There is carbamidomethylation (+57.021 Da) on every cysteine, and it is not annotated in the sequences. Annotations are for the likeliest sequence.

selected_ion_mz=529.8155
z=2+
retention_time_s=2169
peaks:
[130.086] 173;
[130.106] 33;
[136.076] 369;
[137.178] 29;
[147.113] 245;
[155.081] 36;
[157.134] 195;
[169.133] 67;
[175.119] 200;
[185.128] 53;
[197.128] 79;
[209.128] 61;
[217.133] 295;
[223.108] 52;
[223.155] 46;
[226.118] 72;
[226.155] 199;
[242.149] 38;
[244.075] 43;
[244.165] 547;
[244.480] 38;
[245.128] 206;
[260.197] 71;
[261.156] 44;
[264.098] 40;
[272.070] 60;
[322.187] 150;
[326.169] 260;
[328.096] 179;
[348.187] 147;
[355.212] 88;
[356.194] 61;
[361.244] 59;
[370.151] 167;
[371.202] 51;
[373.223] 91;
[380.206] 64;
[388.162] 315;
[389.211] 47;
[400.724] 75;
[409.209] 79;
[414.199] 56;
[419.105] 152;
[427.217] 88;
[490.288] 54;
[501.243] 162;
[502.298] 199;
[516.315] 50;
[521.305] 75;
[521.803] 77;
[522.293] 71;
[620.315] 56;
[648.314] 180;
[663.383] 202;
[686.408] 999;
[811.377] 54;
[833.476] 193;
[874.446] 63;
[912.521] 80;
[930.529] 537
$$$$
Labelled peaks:
147.113,y1
260.197,y2
361.244,y3
490.288,y4
686.408,y6
833.476,y7
930.529,y8
226.155,b2
373.223,b3
912.521,b8
130.086,y1-NH3
209.128,b2-NH3
355.212,b3-H2O
356.194,b3-NH3
521.305,precursor-NH3++
326.169,int. PVE
427.217,int. PVET
521.803,precursor-NH3++ 13C
Sequences that fit:
#1 KPFPVETLK (confidence 0.99)
Modified residues: none | Theoretical neutral mass: 1057.6172 Da | Error: -0.7 ppm | Share of listed intensity explained: 40% | Bonds covered: 7 of 8 | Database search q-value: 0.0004 | Protein match: Titin (Ttn, A2ASS6) | Residues: 8292-8300 | Order taken from the database: P4-V5

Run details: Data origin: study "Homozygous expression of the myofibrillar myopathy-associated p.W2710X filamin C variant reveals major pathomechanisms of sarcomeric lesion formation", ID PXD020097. Derived from Mus musculus. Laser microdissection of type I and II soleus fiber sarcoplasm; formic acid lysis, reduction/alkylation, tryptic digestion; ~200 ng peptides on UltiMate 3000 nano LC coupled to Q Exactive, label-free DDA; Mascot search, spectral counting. Sample conditions: material: soleus muscle fiber sarcoplasm, laser-microdissected; extract: tryptic digest. Digestion of the proteins employed trypsin. The instrument used was Q Exactive.